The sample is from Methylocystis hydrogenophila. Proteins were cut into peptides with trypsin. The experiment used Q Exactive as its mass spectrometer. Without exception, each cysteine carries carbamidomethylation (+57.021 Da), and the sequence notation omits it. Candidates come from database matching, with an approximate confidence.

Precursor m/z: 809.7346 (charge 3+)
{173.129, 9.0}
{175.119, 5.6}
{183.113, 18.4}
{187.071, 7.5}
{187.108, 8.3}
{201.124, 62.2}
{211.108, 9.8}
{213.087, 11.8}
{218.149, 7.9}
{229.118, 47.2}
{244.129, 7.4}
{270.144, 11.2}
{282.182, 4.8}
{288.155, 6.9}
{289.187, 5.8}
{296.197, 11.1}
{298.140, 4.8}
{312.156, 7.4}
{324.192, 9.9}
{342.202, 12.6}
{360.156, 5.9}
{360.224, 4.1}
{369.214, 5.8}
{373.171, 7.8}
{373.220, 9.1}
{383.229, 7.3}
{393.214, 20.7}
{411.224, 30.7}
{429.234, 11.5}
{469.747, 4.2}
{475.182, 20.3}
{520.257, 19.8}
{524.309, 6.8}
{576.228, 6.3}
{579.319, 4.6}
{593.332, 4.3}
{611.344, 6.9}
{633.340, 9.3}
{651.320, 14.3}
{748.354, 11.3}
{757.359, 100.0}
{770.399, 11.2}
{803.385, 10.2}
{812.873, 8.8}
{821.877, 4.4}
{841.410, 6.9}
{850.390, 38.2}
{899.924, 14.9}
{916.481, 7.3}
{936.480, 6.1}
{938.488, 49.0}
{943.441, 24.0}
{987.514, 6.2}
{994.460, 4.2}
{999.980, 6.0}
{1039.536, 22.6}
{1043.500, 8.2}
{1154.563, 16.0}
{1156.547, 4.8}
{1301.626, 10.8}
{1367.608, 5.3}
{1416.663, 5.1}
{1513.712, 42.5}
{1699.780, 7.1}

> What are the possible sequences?
EVISLSVGEPDFDTPAHICAAAK
Reliability: secure

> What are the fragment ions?
187.071 (int GE) | 187.108 (int SV) | 201.124 (a2) | 211.108 (b2-H2O) | 213.087 (int PD) | 218.149 (y2) | 229.118 (b2) | 244.129 (int SVG) | 270.144 (int TPA) | 288.155 (int SLS) | 289.187 (y3) | 324.192 (b3-H2O) | 342.202 (b3) | 360.156 (int PDF) | 360.224 (y4) | 373.171 (int SVGE) | 411.224 (b4-H2O) | 429.234 (b4) | 469.747 (y9 2+) | 475.182 (int PDFD) | 520.257 (y5) | 524.309 (b5-H2O) | 576.228 (int PDFDT) | 611.344 (b6-H2O) | 633.340 (y6) | 651.320 (y12 2+) | 748.354 (y14-H2O 2+) | 757.359 (y14 2+) | 770.399 (y7) | 812.873 (y15-H2O 2+) | 821.877 (y15 2+) | 850.390 (y16 2+) | 899.924 (y17 2+) | 938.488 (y9) | 943.441 (y18 2+) | 999.980 (y19 2+) | 1039.536 (y10) | 1043.500 (y20 2+) | 1154.563 (y11) | 1301.626 (y12) | 1416.663 (y13) | 1513.712 (y14) | 1699.780 (y16)

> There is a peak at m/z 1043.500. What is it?
The ion y20 2+ gives the peak at m/z 1043.500; it corresponds to the last 20 residues (SLSVGEPDFDTPAHICAAAK), charge 2+.